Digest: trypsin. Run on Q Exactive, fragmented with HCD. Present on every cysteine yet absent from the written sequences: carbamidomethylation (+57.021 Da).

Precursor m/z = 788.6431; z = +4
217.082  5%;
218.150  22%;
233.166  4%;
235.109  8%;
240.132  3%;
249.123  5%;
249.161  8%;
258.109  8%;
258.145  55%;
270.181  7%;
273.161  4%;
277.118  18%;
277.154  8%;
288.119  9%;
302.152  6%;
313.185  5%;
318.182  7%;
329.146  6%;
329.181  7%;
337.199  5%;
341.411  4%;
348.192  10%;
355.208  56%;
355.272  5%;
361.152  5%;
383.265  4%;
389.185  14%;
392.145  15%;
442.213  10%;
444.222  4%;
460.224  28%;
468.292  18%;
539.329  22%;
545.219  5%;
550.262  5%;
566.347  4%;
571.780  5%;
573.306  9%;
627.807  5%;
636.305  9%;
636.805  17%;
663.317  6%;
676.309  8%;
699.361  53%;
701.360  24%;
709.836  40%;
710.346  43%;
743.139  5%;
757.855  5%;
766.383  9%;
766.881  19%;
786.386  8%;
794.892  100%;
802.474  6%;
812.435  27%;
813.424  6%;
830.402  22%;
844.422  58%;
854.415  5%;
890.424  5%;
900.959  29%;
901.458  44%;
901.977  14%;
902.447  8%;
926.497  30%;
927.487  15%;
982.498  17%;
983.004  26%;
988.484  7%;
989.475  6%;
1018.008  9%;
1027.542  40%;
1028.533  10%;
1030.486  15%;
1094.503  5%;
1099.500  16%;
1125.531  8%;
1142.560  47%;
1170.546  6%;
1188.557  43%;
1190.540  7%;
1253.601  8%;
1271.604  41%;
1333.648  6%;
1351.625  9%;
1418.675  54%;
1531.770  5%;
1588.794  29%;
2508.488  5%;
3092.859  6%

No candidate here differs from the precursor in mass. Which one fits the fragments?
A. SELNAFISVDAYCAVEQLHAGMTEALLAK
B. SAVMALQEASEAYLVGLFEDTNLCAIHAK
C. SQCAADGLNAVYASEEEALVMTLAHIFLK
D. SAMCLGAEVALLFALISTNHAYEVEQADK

Which one? B, SAVMALQEASEAYLVGLFEDTNLCAIHAK. A count of matched b and y ions gives 2 for A, 32 for B, 0 for C and 1 for D.

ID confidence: high, 99%
Assignments: int. SE 217.082; y2 218.150; int. AY 235.109; b3-H2O 240.132; int. FE-CO 249.123; int. YL-CO 249.161; int. QE 258.109; b3 258.145; int. LVG 270.181; int. FE 277.118; int. YL 277.154; int. EAS 288.119; int. AVM 302.152; int. ALQ 313.185; int. GLF 318.182; int. QEA 329.146; int. TNL 329.181; y3-H2O 337.199; int. AYL 348.192; y3 355.208; int. LVGL 383.265; b4 389.185; int. FED 392.145; b5-H2O 442.213; b5 460.224; y4 468.292; y5 539.329; y10 2+ 571.780; b6 573.306; y11 2+ 636.305; y6 699.361; b7 701.360; y12 2+ 709.836; y13-NH3 2+ 757.855; y13 2+ 766.383; y28 4+ 766.881; y14-NH3 2+ 786.386; y14 2+ 794.892; y7 812.435; b8 830.402; y15 2+ 844.422; y16 2+ 900.959; b9 901.458; y8 926.497; y17 2+ 982.498; y17 2+ isotope 983.004; b10 988.484; y18 2+ 1018.008; y9 1027.542; b11-H2O 1099.500; y10-NH3 1125.531; y10 1142.560; b12-H2O 1170.546; b12 1188.557; y11-H2O 1253.601; y11 1271.604; b13 1351.625; y12 1418.675; y13 1531.770; y14 1588.794